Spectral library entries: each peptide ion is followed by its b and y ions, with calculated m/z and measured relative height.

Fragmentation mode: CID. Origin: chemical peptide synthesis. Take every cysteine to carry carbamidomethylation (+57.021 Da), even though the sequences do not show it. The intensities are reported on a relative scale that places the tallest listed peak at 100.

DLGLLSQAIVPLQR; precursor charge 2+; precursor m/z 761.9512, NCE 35
mz 1348.783 abund 1 [b13]
mz 1294.784 abund 1 [y12]
mz 1237.763 abund 1 [y11]
mz 1220.725 abund 1 [b12]
mz 1124.679 abund 3 [y10]
mz 1107.641 abund 1 [b11]
mz 1011.595 abund 59 [y9]
mz 1010.588 abund 69 [b10]
mz 924.562 abund 2 [y8]
mz 911.520 abund 16 [b9]
mz 798.436 abund 7 [b8]
mz 796.504 abund 7 [y7]
mz 727.398 abund 3 [b7]
mz 725.467 abund 8 [y6]
mz 704.438 abund 1 [y13^2]
mz 647.896 abund 1 [y12^2]
mz 619.385 abund 1 [y11^2]
mz 612.383 abund 22 [y5]
mz 599.340 abund 1 [b6]
mz 562.843 abund 1 [y10^2]
mz 513.314 abund 100 [y4]
mz 416.262 abund 1 [y3]
mz 399.224 abund 2 [b4]
mz 303.178 abund 1 [y2]
mz 286.140 abund 1 [b3]
mz 229.118 abund 1 [b2]

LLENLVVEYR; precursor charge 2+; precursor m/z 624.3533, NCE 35
mz 1134.615 abund 2 [y9]
mz 1073.588 abund 6 [b9]
mz 1021.531 abund 56 [y8]
mz 910.524 abund 11 [b8]
mz 892.489 abund 24 [y7]
mz 781.482 abund 20 [b7]
mz 778.446 abund 11 [y6]
mz 682.413 abund 31 [b6]
mz 665.362 abund 100 [y5]
mz 583.345 abund 38 [b5]
mz 566.293 abund 97 [y4]
mz 511.269 abund 6 [y8^2]
mz 470.261 abund 7 [b4]
mz 467.225 abund 44 [y3]
mz 356.218 abund 5 [b3]
mz 338.182 abund 28 [y2]
mz 227.175 abund 14 [b2]
mz 175.119 abund 1 [y1]

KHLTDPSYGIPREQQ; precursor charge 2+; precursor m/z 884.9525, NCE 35
mz 827.437 abund 12 [y7]
mz 820.905 abund 100 [y14^2]
mz 811.918 abund 37 [b14^2]
mz 779.405 abund 2 [b7]
mz 770.416 abund 4 [y6]
mz 752.376 abund 7 [y13^2]
mz 747.889 abund 6 [b13^2]
mz 692.373 abund 1 [b6]
mz 683.367 abund 2 [b12^2]
mz 657.331 abund 37 [y5]
mz 645.310 abund 1 [y11^2]
mz 605.317 abund 1 [b11^2]
mz 595.320 abund 84 [b5]
mz 560.279 abund 5 [y4]
mz 539.270 abund 1 [y9^2]
mz 500.248 abund 1 [b9^2]
mz 480.293 abund 3 [b4]
mz 414.222 abund 1 [y7^2]
mz 404.178 abund 1 [y3]
mz 390.206 abund 1 [b7^2]
mz 379.245 abund 5 [b3]
mz 275.135 abund 1 [y2]
mz 266.161 abund 5 [b2]

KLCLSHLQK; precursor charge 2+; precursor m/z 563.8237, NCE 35
mz 998.545 abund 77 [y8]
mz 980.535 abund 56 [b8]
mz 885.461 abund 83 [y7]
mz 852.476 abund 69 [b7]
mz 739.392 abund 42 [b6]
mz 725.430 abund 38 [y6]
mz 612.346 abund 35 [y5]
mz 602.333 abund 7 [b5]
mz 525.314 abund 29 [y4]
mz 515.301 abund 27 [b4]
mz 499.776 abund 85 [y8^2]
mz 490.771 abund 100 [b8^2]
mz 443.234 abund 18 [y7^2]
mz 426.742 abund 19 [b7^2]
mz 402.217 abund 7 [b3]
mz 388.255 abund 25 [y3]
mz 370.200 abund 11 [b6^2]
mz 363.219 abund 4 [y6^2]
mz 275.171 abund 19 [y2]
mz 263.161 abund 3 [y4^2]
mz 258.154 abund 19 [b4^2]
mz 242.186 abund 11 [b2]

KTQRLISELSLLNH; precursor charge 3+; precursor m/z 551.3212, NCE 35
mz 1269.753 abund 1 [b11]
mz 1156.668 abund 1 [b10]
mz 1138.647 abund 1 [y10]
mz 1069.636 abund 2 [b9]
mz 1025.563 abund 1 [y9]
mz 956.552 abund 3 [b8]
mz 912.479 abund 10 [y8]
mz 827.510 abund 1 [b7]
mz 825.446 abund 4 [y7]
mz 762.431 abund 100 [y13^2]
mz 748.943 abund 47 [b13^2]
mz 740.478 abund 23 [b6]
mz 711.907 abund 15 [y12^2]
mz 696.404 abund 14 [y6]
mz 691.922 abund 20 [b12^2]
mz 647.878 abund 3 [y11^2]
mz 635.380 abund 19 [b11^2]
mz 627.394 abund 6 [b5]
mz 583.320 abund 30 [y5]
mz 578.838 abund 13 [b10^2]
mz 569.827 abund 10 [y10^2]
mz 535.322 abund 33 [b9^2]
mz 514.310 abund 2 [b4]
mz 513.285 abund 3 [y9^2]
mz 496.288 abund 13 [y4]
mz 478.780 abund 21 [b8^2]
mz 414.259 abund 4 [b7^2]
mz 413.227 abund 1 [y7^2]
mz 383.204 abund 11 [y3]
mz 370.742 abund 8 [b6^2]
mz 358.208 abund 1 [b3]
mz 314.200 abund 2 [b5^2]
mz 292.164 abund 2 [y5^2]
mz 270.120 abund 8 [y2]
mz 248.648 abund 1 [y4^2]
mz 230.150 abund 2 [b2]
mz 192.106 abund 1 [y3^2]
mz 156.077 abund 2 [y1]

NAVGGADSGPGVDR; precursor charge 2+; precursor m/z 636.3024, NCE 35
mz 1097.486 abund 4 [b13]
mz 1086.517 abund 12 [y12]
mz 987.449 abund 100 [y11]
mz 982.459 abund 11 [b12]
mz 930.428 abund 16 [y10]
mz 883.390 abund 1 [b11]
mz 873.406 abund 8 [y9]
mz 826.369 abund 1 [b10]
mz 802.369 abund 22 [y8]
mz 729.316 abund 4 [b9]
mz 687.342 abund 16 [y7]
mz 672.295 abund 9 [b8]
mz 600.310 abund 27 [y6]
mz 585.263 abund 9 [b7]
mz 579.281 abund 6 [y13^2]
mz 543.762 abund 67 [y12^2]
mz 494.228 abund 5 [y11^2]
mz 470.236 abund 4 [b6]
mz 465.717 abund 2 [y10^2]
mz 446.236 abund 2 [y4]
mz 437.207 abund 1 [y9^2]
mz 399.199 abund 2 [b5]
mz 389.214 abund 2 [y3]
mz 344.175 abund 1 [y7^2]
mz 342.177 abund 3 [b4]
mz 290.146 abund 11 [y2]
mz 285.156 abund 26 [b3]
mz 186.087 abund 2 [b2]

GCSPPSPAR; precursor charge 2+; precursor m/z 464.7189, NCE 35
mz 871.409 abund 1 [y8]
mz 754.319 abund 3 [b8]
mz 711.378 abund 82 [y7]
mz 683.282 abund 1 [b7]
mz 624.346 abund 100 [y6]
mz 586.229 abund 11 [b6]
mz 527.294 abund 13 [y5]
mz 499.197 abund 2 [b5]
mz 436.208 abund 5 [y8^2]
mz 430.241 abund 5 [y4]
mz 402.144 abund 4 [b4]
mz 356.193 abund 43 [y7^2]
mz 343.209 abund 13 [y3]
mz 312.677 abund 61 [y6^2]
mz 305.091 abund 38 [b3]
mz 264.150 abund 2 [y5^2]
mz 246.156 abund 1 [y2]
mz 218.059 abund 41 [b2]
mz 175.119 abund 3 [y1]

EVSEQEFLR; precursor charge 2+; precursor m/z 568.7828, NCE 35
mz 1007.516 abund 1 [y8]
mz 962.447 abund 7 [b8]
mz 908.447 abund 83 [y7]
mz 849.362 abund 5 [b7]
mz 821.415 abund 16 [y6]
mz 702.294 abund 5 [b6]
mz 692.373 abund 95 [y5]
mz 564.314 abund 33 [y4]
mz 504.261 abund 3 [y8^2]
mz 454.727 abund 100 [y7^2]
mz 435.271 abund 97 [y3]
mz 411.211 abund 9 [y6^2]
mz 346.690 abund 5 [y5^2]
mz 316.150 abund 1 [b3]
mz 288.203 abund 55 [y2]
mz 229.118 abund 16 [b2]
mz 175.119 abund 37 [y1]